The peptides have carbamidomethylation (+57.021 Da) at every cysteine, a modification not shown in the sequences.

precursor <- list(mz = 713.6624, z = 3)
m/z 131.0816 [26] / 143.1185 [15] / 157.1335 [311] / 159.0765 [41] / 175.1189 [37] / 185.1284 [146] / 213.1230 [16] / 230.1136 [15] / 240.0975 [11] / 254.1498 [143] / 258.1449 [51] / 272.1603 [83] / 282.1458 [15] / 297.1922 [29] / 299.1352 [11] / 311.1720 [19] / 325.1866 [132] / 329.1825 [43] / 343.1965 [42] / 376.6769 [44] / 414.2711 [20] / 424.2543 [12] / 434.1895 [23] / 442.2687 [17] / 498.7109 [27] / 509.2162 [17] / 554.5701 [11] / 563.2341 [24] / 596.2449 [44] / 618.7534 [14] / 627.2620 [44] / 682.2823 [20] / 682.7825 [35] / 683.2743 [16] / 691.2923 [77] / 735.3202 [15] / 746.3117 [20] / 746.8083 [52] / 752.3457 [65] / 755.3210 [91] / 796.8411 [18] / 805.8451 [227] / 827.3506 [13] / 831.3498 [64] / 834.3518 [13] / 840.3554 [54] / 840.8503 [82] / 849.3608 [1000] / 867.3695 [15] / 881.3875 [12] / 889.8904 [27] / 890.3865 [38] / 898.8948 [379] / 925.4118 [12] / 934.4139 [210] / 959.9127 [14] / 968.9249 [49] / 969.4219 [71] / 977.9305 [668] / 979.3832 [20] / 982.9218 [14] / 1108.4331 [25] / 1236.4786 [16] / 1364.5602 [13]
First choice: ALSAVSTQQQEEDRSSSCR
Probability: 99%
Mods: only the fixed ones | Chemical formula: C82H139N29O36S | Precursor error: -0.2 ppm | Share of listed intensity explained: 93% | Bonds covered: 15 of 18 | Neutral mass: 2137.965 Da | Order not fixed by the main ion series: A1-L2, S16-C18
Labelled peaks:
131.08: internal SA-CO
157.13: a2
159.08: internal SA
175.12: y1
185.13: b2
230.11: internal TQ
254.15: b3-H2O
258.14: internal SAV
272.16: b3
325.19: b4-H2O
343.20: b4
376.68: y6++
414.27: a5
424.25: b5-H2O
434.19: y7++
442.27: b5
498.71: y8++
509.22: y4
563.23: y9++
596.24: y5
618.75: y10-NH3++
627.26: y10++
682.28: y11-H2O++
682.78: y11-NH3++
691.29: y11++
735.32: y6-NH3
746.31: y12-H2O++
746.81: y12-NH3++
752.35: y6
755.32: y12++
796.84: y13-H2O++
805.85: y13++
840.36: y14-H2O++
840.85: y14-NH3++
849.36: y14++
867.37: y7
889.89: y15-H2O++
890.39: y15-NH3++
898.89: y15++
925.41: y16-H2O++
934.41: y16++
968.92: y17-H2O++
969.42: y17-NH3++
977.93: y17++
979.38: y8-NH3
1108.43: y9-NH3
1364.56: y11-NH3

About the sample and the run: The spectra were recorded with HCD fragmentation. No biological sample was used; the peptides were synthesised.